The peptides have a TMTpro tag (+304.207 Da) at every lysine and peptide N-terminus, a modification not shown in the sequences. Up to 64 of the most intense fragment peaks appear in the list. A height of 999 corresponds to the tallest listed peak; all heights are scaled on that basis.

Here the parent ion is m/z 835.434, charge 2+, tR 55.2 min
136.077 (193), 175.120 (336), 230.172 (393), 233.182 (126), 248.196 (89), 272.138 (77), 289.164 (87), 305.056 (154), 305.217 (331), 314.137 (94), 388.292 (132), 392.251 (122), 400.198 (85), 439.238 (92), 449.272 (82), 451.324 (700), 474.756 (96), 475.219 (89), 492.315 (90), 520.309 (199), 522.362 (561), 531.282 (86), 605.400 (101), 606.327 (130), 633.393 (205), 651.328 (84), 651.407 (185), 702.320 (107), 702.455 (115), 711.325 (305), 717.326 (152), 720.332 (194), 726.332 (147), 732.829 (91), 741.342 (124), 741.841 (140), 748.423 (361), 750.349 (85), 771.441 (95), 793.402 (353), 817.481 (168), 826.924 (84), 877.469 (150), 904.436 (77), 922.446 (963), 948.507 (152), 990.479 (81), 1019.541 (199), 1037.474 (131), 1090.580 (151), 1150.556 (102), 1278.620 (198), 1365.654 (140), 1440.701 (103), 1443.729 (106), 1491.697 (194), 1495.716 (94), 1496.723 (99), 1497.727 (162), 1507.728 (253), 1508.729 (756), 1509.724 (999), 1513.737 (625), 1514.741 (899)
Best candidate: SGALDEAAAYQNR - high
Monoisotopic mass: 1668.8392 Da
Explained intensity: 35%
Cleavages seen: 11 of 12
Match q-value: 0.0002
Source protein: Androgen receptor (Ar, P19091)
Peak labels:
136.077 193 immonium Y
175.120 336 y1
230.172 393 unknown
233.182 126 unknown
248.196 89 unknown
272.138 77 y2-NH3
289.164 87 y2
305.056 154 unknown
305.217 331 tag ion
314.137 94 unknown
388.292 132 unknown
392.251 122 b1
400.198 85 y3-NH3
439.238 92 unknown
449.272 82 b2
451.324 700 unknown
474.756 96 unknown
475.219 89 unknown
492.315 90 a3
520.309 199 b3
522.362 561 unknown
531.282 86 unknown
605.400 101 a4
606.327 130 unknown
633.393 205 b4
651.328 84 y5
651.407 185 unknown
702.320 107 unknown
702.455 115 unknown
711.325 305 unknown
717.326 152 unknown
720.332 194 unknown
726.332 147 unknown
732.829 91 unknown
741.342 124 unknown
741.841 140 unknown
748.423 361 b5
750.349 85 unknown
771.441 95 unknown
793.402 353 y7
817.481 168 unknown
826.924 84 precursor-NH3++
877.469 150 b6
904.436 77 y8-H2O
922.446 963 y8
948.507 152 b7
990.479 81 unknown
1019.541 199 b8
1037.474 131 y9
1090.580 151 b9
1150.556 102 y10
1278.620 198 y12
1365.654 140 unknown
1440.701 103 unknown
1443.729 106 unknown
1491.697 194 unknown
1495.716 94 unknown
1496.723 99 unknown
1497.727 162 unknown
1507.728 253 unknown
1508.729 756 unknown
1509.724 999 unknown
1513.737 625 unknown
1514.741 899 unknown

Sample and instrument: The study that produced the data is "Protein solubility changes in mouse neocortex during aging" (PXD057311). Sample: Mus musculus. Sample details: run type: fraction series; material: neocortex; fraction: basic pH fraction 42. Cleaved with trypsin. Note that the data were acquired on Orbitrap Exploris 480 with HCD fragmentation.